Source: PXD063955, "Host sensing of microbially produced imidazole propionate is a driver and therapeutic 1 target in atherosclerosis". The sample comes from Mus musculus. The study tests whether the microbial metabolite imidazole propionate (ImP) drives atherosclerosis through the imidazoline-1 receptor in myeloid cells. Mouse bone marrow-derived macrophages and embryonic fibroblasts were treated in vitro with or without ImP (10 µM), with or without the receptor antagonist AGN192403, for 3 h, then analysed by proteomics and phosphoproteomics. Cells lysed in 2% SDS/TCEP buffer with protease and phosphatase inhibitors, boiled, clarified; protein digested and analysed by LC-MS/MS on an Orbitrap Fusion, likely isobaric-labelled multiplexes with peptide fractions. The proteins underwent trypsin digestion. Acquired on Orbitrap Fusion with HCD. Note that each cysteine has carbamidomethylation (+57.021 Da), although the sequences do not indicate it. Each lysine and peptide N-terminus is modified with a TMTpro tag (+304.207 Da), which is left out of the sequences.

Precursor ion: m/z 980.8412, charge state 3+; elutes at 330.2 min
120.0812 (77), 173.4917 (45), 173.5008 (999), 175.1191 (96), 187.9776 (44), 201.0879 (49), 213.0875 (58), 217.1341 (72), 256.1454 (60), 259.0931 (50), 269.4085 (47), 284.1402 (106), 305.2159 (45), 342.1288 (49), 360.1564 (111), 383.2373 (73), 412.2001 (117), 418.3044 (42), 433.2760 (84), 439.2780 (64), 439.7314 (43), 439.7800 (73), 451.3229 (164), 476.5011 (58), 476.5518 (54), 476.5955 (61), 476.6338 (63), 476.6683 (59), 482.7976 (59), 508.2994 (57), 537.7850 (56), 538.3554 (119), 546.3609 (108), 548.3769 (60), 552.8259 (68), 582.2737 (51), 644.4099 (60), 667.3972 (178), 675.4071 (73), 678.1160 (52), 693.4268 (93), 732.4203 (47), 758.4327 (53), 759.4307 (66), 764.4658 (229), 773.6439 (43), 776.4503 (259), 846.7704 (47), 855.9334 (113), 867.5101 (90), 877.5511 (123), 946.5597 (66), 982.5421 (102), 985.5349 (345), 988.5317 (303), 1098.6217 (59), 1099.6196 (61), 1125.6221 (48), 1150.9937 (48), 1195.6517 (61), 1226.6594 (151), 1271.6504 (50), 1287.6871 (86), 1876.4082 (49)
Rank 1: LQETPDPWQSLDPFDSLESK (prob. 99%)
Mods: only the fixed ones | Molecular formula: C120[13C]14H204N26[15N]4O43 | Precursor mass error: -1.1 ppm | Protein match: Condensin-2 complex subunit H2 (Ncaph2, Q8BSP2) | Species: Mus musculus | Measured neutral mass: 2939.502 Da
Peak identities: 988.5317 is b6 | 776.4503 is b4 | 667.3972 is y3 | 451.3229 is y1 | 1226.6594 is y8 | 538.3554 is y2 | 412.2001 is internal-PWQ | 360.1564 is internal-DPF | 546.3609 is b2 | 982.5421 is y6 | 867.5101 is y5 | 120.0812 is immonium F | 675.4071 is b3 | 759.4307 is b4-NH3 | 758.4327 is b4-H2O | 1271.6504 is b8 | 305.2159 is intact tag | 418.3044 is b1
Another precursor seems to contribute: QLFALSCAAEEQGMLPEDLSGVIR (3+, m/z 980.17): 175.1191 is y1 | 644.4099 is y6 | 693.4268 is b3 | 764.4658 is b4 | 877.5511 is b5 | 985.5349 is y9 | 1098.6217 is y10 | 1195.6517 is b8